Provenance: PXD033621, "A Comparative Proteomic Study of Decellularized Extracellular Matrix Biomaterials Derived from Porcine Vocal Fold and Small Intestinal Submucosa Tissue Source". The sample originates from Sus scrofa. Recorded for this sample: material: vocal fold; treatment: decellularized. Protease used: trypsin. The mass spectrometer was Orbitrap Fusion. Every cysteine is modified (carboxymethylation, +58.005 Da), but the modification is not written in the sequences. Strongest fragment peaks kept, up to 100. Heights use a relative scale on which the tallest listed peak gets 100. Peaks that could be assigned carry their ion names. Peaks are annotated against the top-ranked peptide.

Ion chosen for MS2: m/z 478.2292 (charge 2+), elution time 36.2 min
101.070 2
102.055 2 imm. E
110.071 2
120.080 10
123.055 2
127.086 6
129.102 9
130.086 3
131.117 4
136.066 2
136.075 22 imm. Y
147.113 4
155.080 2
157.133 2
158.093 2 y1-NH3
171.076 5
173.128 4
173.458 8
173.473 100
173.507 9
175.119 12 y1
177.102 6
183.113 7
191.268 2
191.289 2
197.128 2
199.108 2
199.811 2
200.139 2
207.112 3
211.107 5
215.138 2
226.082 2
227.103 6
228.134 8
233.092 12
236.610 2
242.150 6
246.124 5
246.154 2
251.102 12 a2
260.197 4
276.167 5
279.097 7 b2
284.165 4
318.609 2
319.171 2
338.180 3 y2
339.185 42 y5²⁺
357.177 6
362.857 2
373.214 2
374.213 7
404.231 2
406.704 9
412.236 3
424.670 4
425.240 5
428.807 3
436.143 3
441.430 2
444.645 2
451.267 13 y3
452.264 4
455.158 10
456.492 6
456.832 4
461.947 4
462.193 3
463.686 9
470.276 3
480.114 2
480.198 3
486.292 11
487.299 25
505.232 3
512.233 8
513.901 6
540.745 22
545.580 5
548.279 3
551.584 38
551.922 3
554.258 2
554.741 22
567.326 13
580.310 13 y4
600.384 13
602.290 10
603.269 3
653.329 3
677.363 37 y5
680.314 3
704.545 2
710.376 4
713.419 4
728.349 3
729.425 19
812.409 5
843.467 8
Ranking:
1. YDPELYR, 0.98
Modifications: none | Formula: C44H62N10O14 | Monoisotopic mass: 954.4447 Da | Precursor error: -0.9 ppm | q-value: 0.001 | Order not fixed by the main ion series: Y1-D2